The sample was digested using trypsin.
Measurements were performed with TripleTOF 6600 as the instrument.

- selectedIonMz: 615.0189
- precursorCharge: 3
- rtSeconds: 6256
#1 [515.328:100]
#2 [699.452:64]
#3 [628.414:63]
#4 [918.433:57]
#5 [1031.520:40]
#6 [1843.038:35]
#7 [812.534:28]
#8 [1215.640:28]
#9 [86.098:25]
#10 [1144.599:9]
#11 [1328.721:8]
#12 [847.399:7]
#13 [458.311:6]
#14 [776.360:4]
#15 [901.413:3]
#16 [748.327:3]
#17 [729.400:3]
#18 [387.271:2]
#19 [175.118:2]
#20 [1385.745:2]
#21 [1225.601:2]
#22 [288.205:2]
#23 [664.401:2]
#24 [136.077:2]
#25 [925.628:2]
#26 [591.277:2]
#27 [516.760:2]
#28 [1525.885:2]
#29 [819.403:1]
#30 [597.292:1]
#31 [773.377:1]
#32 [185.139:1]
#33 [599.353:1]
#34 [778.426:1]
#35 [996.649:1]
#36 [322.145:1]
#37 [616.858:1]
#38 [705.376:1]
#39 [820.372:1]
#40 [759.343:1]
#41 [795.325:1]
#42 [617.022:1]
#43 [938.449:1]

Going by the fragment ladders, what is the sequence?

The precursor ion (m/z 615.0189, charge 3+) has a neutral mass of 1842.035 Da.

The y ions, taken from the C-terminus, build up from water plus a proton (19.018):
y1 175.118: +156.100 = R
y2 288.205: +113.087 = L/I
y3 387.271: +99.066 = V
y4 458.311: +71.040 = A
y5 515.328: +57.017 = G
y6 628.414: +113.086 = L/I
y7 699.452: +71.038 = A
y8 812.534: +113.082 = L/I
y9 925.628: +113.094 = L/I
y10 996.649: +71.021 = A
The whole peptide (MH+) lies 846.39 above the last y ion, matching a stretch of undetermined residues

b ions read from the N-terminal end; the starting point is a proton (1.007):
b? 776.360: +775.353 = a stretch of undetermined residues
b? 847.399: +71.039 = A
b? 918.433: +71.034 = A
b? 1031.520: +113.087 = L/I
b? 1144.599: +113.079 = L/I
b? 1215.640: +71.041 = A
b? 1328.721: +113.081 = L/I
b? 1385.745: +57.024 = G

Sequence with mass gaps: <gap 775.353>AALLALGAVLR. Leu and Ile weigh the same, so both are written L.

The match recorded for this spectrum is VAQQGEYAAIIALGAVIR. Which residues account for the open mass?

Gap 775.353 -> VAQQGEY (775.350)
The peptide's calculated mass is 1842.036 Da.

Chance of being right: 99%
Annotated peaks: y1 = 175.12, y2 = 288.21, y3 = 387.27, y4 = 458.31, y5 = 515.33, y6 = 628.41, y7 = 699.45, y8 = 812.53, y9 = 925.63, y10 = 996.65, b7 = 776.36, b8 = 847.40, b9 = 918.43, b10 = 1031.52, b11 = 1144.60, b12 = 1215.64, b13 = 1328.72, b14 = 1385.75, b7-NH3 = 759.34, b9-NH3 = 901.41, a8 = 819.40, prec = 1843.04, immonium L/I = 86.10, immonium Y = 136.08